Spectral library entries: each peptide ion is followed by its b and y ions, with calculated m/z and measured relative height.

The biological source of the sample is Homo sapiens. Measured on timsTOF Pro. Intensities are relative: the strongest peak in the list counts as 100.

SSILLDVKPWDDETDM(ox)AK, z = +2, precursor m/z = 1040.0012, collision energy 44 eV
288.1554=72% [b3+]
401.2395=69% [b4+]
514.3235=98% [b5+]
728.4189=100% [b7+]
825.3295=52% [y7+]
1223.4885=32% [y10+]
1351.5835=31% [y11+]

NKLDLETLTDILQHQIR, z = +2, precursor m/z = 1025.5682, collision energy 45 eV
416.2616=66% [y3+]
471.2562=70% [b4+]
553.3205=47% [y4+]
584.3402=41% [b5+]
681.3791=58% [y5+]
713.3828=35% [b6+]
794.4631=29% [y6+]
907.5472=42% [y7+]
1022.5742=100% [y8+]
1123.6218=14% [y9+]
1236.7059=30% [y10+]
1337.7535=30% [y11+]
1369.7573=65% [b12+]
1466.7961=40% [y12+]

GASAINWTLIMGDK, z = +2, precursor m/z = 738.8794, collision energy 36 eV
287.1350=82% [b4+]
319.1612=100% [y3+]
450.2017=76% [y4+]
563.2858=66% [y5+]
676.3698=79% [y6+]
777.4175=70% [y7+]
914.4730=52% [b9+]
963.4968=63% [y8+]
1077.5398=93% [y9+]
1190.6238=43% [y10+]
1348.6930=14% [y12+]

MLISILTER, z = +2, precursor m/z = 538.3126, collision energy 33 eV
304.1616=21% [y2+]
358.2159=24% [b3+]
405.2092=54% [y3+]
518.2933=26% [y4+]
631.3774=33% [y5+]
718.4094=39% [y6+]
831.4935=100% [y7+]
944.5775=56% [y8+]

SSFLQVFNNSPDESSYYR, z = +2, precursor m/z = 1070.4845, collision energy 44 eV
322.1397=51% [b3+]
563.2824=41% [b5+]
662.3508=76% [b6+]
675.3097=59% [y5+]
804.3522=100% [y6+]
809.4192=39% [b7+]
923.4622=6% [b8+]
1016.4319=20% [y8+]
1103.4640=37% [y9+]
1124.5371=91% [b10+]
1217.5070=26% [y10+]
1331.5498=54% [y11+]
1478.6183=49% [y12+]

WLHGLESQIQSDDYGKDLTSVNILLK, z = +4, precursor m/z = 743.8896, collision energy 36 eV
219.1184=78% [b3++]
260.1969=81% [y2+]
373.2809=66% [y3+]
437.2296=57% [b3+]
486.3650=42% [y4+]
494.2510=36% [b4+]
600.4079=30% [y5+]
607.3351=74% [b5+]
699.4763=53% [y6+]
732.4271=59% [y13++]
736.3777=22% [b6+]
786.5084=100% [y7+]
823.4097=53% [b7+]
847.4540=73% [y15++]
865.3945=50% [b15++]
887.5560=43% [y8+]
890.9700=94% [y16++]
951.4683=21% [b8+]
954.9993=61% [y17++]
986.9554=62% [b17++]
1000.6401=19% [y9+]
1011.5413=82% [y18++]
1064.5524=29% [b9+]
1115.6670=38% [y10+]
1137.5374=55% [b20++]
1192.6110=45% [b10+]
1300.7834=51% [y12+]

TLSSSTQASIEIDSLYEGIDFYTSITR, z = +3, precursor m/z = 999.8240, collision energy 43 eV
276.1666=89% [y2+]
302.1711=33% [b3+]
389.2031=4% [b4+]
389.2507=46% [y3+]
476.2351=37% [b5+]
476.2827=83% [y4+]
558.2902=50% [y9++]
577.2828=47% [b6+]
577.3304=84% [y5+]
651.3223=47% [y11++]
705.3414=45% [b7+]
732.8539=47% [y12++]
740.3937=100% [y6+]
776.3785=33% [b8+]
863.4105=20% [b9+]
887.4622=91% [y7+]
976.4946=34% [b10+]
1002.4891=68% [y8+]
1011.4888=69% [y17++]
1105.5371=41% [b11+]
1111.5468=54% [y19++]
1115.5731=62% [y9+]
1172.5946=65% [y10+]
1218.6212=5% [b12+]
1301.6372=71% [y11+]
1333.6482=40% [b13+]
1420.6802=20% [b14+]
1464.7006=36% [y12+]
1696.8276=24% [b16+]

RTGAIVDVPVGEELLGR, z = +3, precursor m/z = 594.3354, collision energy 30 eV
232.1404=7% [y2+]
315.1775=7% [b3+]
345.2245=8% [y3+]
357.2007=15% [b7++]
386.2146=14% [b4+]
387.2112=4% [y7++]
406.7349=8% [b8++]
455.2613=17% [b9++]
458.3085=11% [y4+]
485.2718=19% [y9++]
499.2987=36% [b5+]
533.3062=7% [b11++]
534.8060=9% [y10++]
587.3511=13% [y5+]
598.3671=15% [b6+]
698.3958=1% [y13++]
713.3940=100% [b7+]
716.3937=6% [y6+]
773.4152=46% [y7+]
775.4329=6% [b15++]
812.4625=53% [b8+]
872.4836=30% [y8+]
909.5153=6% [b9+]
969.5364=45% [y9+]
1008.5837=6% [b10+]
1065.6051=3% [b11+]
1068.6047=11% [y10+]
1183.6317=13% [y11+]
1323.6903=1% [b13+]

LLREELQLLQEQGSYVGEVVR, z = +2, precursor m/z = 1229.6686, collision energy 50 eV
559.3198=95% [y5+]
641.3617=90% [b5+]
754.4457=100% [b6+]
821.4516=43% [y7+]
882.5043=62% [b7+]
1093.5636=97% [y10+]
1108.6725=57% [b9+]
1222.6062=77% [y11+]

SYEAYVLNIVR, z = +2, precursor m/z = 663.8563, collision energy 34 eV
380.1452=18% [b3+]
387.2714=57% [y3+]
451.1823=17% [b4+]
501.3144=24% [y4+]
614.3984=30% [y5+]
713.3141=31% [b6+]
713.4669=100% [y6+]
876.5302=53% [y7+]
947.5673=67% [y8+]
1076.6099=36% [y9+]

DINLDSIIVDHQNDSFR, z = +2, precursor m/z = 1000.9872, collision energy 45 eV
343.1612=52% [b3+]
409.2194=71% [y3+]
456.2453=47% [b4+]
571.2722=34% [b5+]
638.2892=100% [y5+]
658.3043=86% [b6+]
766.3478=34% [y6+]
771.3883=75% [b7+]
884.4724=41% [b8+]
903.4067=11% [y7+]
983.5408=39% [b9+]
1018.4337=88% [y8+]
1117.5021=17% [y9+]
1230.5862=34% [y10+]
1343.6703=16% [y11+]

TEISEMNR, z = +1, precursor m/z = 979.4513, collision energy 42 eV
420.2024=87% [y3+]
549.2449=65% [y4+]
560.2562=100% [b5+]
749.3610=37% [y6+]
878.4036=82% [y7+]

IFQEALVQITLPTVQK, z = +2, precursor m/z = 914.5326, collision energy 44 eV
389.2183=100% [b3+]
518.2609=34% [b4+]
572.3402=56% [y5+]
589.2980=54% [b5+]
685.4243=79% [y6+]
702.3821=44% [b6+]
786.4720=51% [y7+]
801.4505=55% [b7+]
899.5560=58% [y8+]
929.5091=37% [b8+]
1027.6146=33% [y9+]
1042.5931=36% [b9+]
1126.6830=25% [y10+]
1143.6409=32% [b10+]
1239.7671=27% [y11+]
1310.8042=43% [y12+]
1439.8468=35% [y13+]

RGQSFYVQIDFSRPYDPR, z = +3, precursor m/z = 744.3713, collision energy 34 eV
272.1717=68% [y2+]
402.2116=26% [y6++]
429.2205=26% [b4+]
519.2618=31% [y8++]
576.2889=17% [b5+]
647.3148=12% [y5+]
739.3522=13% [b6+]
792.8995=24% [b13++]
838.4206=9% [b7+]
945.4626=17% [y15++]
966.4792=15% [b8+]
980.4710=100% [b16++]
1194.5902=12% [b10+]